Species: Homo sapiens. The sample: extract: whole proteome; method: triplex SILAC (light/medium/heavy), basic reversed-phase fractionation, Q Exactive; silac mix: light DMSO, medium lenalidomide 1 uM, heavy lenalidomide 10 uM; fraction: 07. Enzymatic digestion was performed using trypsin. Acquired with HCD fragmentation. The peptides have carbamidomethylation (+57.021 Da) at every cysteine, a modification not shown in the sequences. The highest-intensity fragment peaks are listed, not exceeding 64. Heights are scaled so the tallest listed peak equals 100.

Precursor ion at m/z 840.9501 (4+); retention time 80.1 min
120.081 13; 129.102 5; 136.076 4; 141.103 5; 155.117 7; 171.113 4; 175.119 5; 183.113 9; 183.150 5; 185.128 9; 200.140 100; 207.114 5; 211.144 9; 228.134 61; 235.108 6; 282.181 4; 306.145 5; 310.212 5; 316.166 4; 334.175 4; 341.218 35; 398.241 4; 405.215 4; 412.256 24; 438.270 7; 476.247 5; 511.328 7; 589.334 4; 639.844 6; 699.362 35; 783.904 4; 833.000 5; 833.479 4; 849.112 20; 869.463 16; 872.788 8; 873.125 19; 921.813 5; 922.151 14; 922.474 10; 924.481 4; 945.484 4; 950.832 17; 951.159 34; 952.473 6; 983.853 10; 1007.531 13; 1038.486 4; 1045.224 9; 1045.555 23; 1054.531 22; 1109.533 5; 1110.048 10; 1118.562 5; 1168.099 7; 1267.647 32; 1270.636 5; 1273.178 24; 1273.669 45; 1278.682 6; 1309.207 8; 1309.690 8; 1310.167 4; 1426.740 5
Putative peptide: NILAVSFAPLVQPSKNDNGKPDSVGLPPCAVR
How sure: probable
Also possible: none close
Modified residues: only the fixed ones
Chemical formula: C148H242N42O45S
Monoisotopic mass: 3359.7660 Da
Bond coverage: 15 of 31
Protein: Protein-L-isoaspartate O-methyltransferase domain-containing protein 1 (PCMTD1, Q96MG8)
Protein's organism: Homo sapiens
Stretches of unproven order: N1-I2, P9-L10, P13-D17, N18-K20, P21-V24, G25-L26, P27-V31
Peak annotations:
- y(1), 175.119
- y(6), 699.362
- y(8), 869.463
- y(12), 1267.647
- y(15)(2+), 783.904
- y(20)(2+), 1054.531
- y(21)(2+), 1118.562
- y(22)(2+), 1168.099
- y(24)(2+), 1273.178
- y(24)(3+), 849.112
- y(25)(3+), 872.788
- y(26)(3+), 921.813
- y(27)(3+), 950.832
- y(28)(3+), 983.853
- y(29)(3+), 1007.531
- y(30)(3+), 1045.224
- b(2), 228.134
- b(3), 341.218
- b(4), 412.256
- b(5), 511.328
- y(21)-17(2+), 1110.048
- a(2), 200.140
- internal AV, 171.113
- internal PL-28, 183.150
- internal LA, 185.128
- internal SF-28, 207.114
- internal PL, 211.144
- internal SF, 235.108
- internal APL, 282.181
- internal SFA, 306.145
- internal PLV, 310.212
- internal FAP, 316.166
- internal VSF, 334.175
- internal AVSF, 405.215
- internal PLVQ, 438.270
- F immonium, 120.081
- y(25)(3+) isotope, 873.125
- y(26)(3+) isotope, 922.151
- y(27)(3+) isotope, 951.159
- y(30)(3+) isotope, 1045.555
- y(24)(2+) isotope, 1273.669